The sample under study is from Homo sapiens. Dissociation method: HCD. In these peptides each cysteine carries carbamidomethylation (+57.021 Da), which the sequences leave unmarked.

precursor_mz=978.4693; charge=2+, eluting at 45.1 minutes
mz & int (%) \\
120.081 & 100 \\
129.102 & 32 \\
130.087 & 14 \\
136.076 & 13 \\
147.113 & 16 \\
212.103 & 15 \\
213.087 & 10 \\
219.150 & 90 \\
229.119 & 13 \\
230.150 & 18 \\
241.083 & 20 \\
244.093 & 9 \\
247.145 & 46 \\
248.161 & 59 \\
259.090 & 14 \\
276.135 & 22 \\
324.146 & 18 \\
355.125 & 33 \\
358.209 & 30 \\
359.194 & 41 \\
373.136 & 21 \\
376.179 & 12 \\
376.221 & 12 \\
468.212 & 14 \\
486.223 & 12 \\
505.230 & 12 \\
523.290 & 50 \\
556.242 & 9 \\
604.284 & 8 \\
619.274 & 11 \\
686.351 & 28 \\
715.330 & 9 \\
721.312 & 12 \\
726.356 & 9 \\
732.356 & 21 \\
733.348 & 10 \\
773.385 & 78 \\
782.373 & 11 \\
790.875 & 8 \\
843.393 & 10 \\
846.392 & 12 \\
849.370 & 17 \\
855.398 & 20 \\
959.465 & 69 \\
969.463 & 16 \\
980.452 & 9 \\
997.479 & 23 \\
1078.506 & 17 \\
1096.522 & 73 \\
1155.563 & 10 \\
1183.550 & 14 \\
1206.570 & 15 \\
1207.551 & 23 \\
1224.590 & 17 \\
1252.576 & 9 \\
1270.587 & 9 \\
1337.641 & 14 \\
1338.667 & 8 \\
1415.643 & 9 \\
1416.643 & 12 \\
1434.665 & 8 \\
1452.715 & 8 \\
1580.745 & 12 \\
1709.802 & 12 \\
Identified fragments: 147.113 y1, 248.161 y2, 376.221 y3, 523.290 y4, 686.351 y5, 773.385 y6, 959.465 y7, 1096.522 y8, 1224.590 y9, 726.356 y11^2, 1709.802 y13, 855.398 y13^2, 247.145 b2, 505.230 b4, 619.274 b5, 732.356 b6, 997.479 b8, 1183.550 b9, 1270.587 b10, 129.102 y1-18, 130.087 y1-17, 230.150 y2-18, 358.209 y3-18, 359.194 y3-17, 1078.506 y8-18, 1206.570 y9-18, 1207.551 y9-17, 604.284 y9-17^2, 782.373 y12-17^2, 715.330 b6-17, 843.393 b7-17, 980.452 b8-17, 1252.576 b10-18, 1415.643 b11-18, 219.150 a2, 1155.563 a9, 969.463 parent-18^2, 229.119 internal VE, 244.093 internal EN, 276.135 internal FQ, 324.146 internal HW, 355.125 internal EEN-18, 373.136 internal EEN, 486.223 internal EENL, 120.081 imm. F, 136.076 imm. Y, 1416.643 b11-18 M+1
First choice: FVEENLQHWSYFQTK (prob. 99%)
Molecular formula: C92H126N22O26
Calculated monoisotopic mass: 1954.9214 Da
Source protein: ADP-ribosylhydrolase ARH1 (ADPRH, P54922)
Residues: 212-226
Protein's organism: Homo sapiens